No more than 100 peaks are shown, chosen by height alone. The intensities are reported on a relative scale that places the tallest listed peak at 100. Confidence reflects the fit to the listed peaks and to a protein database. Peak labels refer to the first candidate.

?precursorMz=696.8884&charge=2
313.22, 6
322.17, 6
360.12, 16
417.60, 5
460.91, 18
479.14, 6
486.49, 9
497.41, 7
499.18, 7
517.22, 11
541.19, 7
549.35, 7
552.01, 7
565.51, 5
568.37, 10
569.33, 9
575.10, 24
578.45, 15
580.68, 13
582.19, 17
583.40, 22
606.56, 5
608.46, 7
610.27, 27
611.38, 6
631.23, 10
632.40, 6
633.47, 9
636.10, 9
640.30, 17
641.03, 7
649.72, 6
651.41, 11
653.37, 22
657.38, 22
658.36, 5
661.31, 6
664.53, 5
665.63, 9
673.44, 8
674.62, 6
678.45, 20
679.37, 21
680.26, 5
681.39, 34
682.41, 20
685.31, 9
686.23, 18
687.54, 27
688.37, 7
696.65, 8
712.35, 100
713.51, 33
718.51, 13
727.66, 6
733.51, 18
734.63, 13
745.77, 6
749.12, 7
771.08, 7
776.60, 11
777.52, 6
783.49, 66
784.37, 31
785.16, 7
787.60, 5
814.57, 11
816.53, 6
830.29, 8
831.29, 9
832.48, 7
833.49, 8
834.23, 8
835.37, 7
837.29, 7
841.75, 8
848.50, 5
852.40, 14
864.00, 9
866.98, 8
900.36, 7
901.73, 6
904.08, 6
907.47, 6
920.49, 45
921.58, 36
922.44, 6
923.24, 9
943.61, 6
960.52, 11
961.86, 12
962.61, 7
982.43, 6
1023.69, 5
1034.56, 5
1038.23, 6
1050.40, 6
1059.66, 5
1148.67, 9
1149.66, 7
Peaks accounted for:
- 712.35: y6
- 783.49: y7
- 920.49: y8
- 460.91: y8 2+
- 1148.67: y10
- 640.30: y11 2+
- 360.12: b3
- 610.27: b5
- 681.39: b6
- 907.47: b8
- 582.19: a5
- 611.38: b5 13C
- 713.51: y6 13C
- 784.37: y7 13C
- 1149.66: y10 13C
Proposed peptides: {"LMDLHAPEVIVR": 0.99}
Chemical formula: C62H105N17O17S
Monoisotopic mass: 1391.7595 Da
Precursor error: +2.0 ppm
Explained intensity: 34%
Bonds covered: 7 of 11
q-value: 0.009
Residues the ladder does not order: P7-E8, V9-R12

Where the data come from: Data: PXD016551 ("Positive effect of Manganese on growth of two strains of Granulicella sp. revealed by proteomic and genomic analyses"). In terms of species, the sample is from Granulicella sp. Recorded for this sample: strain: 5B5; genome: CP046444; material: cells (cytosolic protein extract); time: day 4 of growth; medium: PSYL5 medium. Proteolysis was carried out with trypsin. Instrument = LTQ Orbitrap Velos; fragmentation = CID. Fragments were measured at unit resolution, so match them within 0.5 m/z.